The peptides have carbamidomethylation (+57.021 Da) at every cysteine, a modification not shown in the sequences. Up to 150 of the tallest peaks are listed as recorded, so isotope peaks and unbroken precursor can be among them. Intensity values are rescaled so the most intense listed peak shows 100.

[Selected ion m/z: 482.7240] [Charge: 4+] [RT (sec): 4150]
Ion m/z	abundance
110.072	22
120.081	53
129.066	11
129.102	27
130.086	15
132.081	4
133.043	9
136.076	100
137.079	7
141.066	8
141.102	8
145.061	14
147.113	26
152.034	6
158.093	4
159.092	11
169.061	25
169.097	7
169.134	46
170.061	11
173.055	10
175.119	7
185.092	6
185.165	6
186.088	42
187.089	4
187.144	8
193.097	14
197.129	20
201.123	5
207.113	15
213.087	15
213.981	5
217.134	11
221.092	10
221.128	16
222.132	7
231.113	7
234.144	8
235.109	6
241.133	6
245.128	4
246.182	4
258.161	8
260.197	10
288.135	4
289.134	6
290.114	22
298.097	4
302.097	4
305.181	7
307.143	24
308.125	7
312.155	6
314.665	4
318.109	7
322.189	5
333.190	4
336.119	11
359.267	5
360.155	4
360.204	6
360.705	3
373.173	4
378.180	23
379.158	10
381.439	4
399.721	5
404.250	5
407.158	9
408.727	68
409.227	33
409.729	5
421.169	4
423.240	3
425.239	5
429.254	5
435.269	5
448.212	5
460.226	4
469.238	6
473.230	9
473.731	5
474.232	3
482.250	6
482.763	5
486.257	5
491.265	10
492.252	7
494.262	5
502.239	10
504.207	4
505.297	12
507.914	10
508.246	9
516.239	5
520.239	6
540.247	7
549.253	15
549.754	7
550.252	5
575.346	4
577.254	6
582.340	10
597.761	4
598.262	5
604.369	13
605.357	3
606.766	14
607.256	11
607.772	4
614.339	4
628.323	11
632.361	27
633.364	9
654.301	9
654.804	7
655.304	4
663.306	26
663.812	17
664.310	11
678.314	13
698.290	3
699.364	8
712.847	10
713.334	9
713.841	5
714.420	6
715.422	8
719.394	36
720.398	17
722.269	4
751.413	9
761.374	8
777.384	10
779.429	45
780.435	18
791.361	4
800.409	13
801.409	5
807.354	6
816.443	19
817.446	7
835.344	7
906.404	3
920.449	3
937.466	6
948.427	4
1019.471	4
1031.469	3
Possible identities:
#1 N(deam)GYAPVLDCHTAHIACK: 98%
Elemental formula: C82H126N24O26S2
Calculated mass: 1926.8717 Da
Backbone bonds with an ion: 15 of 16
What each peak is: 136.076 Imm-Y, 129.102 y1-H2O, 663.306 y11(2+), 147.113 y1, 307.143 y2, 378.180 y3, 110.072 Imm-H, 290.114 y2-NH3, 663.812 y11(2+) M+1, 549.253 y9(2+), 130.086 y1-NH3, 145.061 a2, 606.766 y10(2+), 800.409 y7, 664.310 y11(2+) M+2, 336.119 b3, 628.323 y5, 712.847 y12(2+), 491.265 y4, 507.914 y13(3+), 379.158 a4, 173.055 b2, 654.301 y11-H2O(2+), 407.158 b4, 508.246 y13(3+) M+1, 133.043 Imm-C(cam), 699.364 y6, 761.374 y13(2+), 549.754 y9(2+) M+1, 308.125 a3, 318.109 b3-H2O, 137.079 Imm-Y M+1, 654.804 y11-H2O(2+) M+1, 540.247 y9-H2O(2+), 289.134 y2-H2O, 937.466 y8, 469.238 y8(2+), 801.409 y7 M+1, 322.189 int AHI, 425.239 int PVLD, 598.262 y10-H2O(2+) M+1, 550.252 y9(2+) M+2, 314.665 y5(2+), 655.304 y11-H2O(2+) M+2, 597.761 y10-H2O(2+), 504.207 b5, 920.449 y8-NH3

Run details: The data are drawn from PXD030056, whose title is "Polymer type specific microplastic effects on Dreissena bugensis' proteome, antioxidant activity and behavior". The sample under study is from Dreissena rostriformis bugensis. Sample conditions: material: digestive gland. For digestion, trypsin was used. Acquired on Q Exactive HF-X.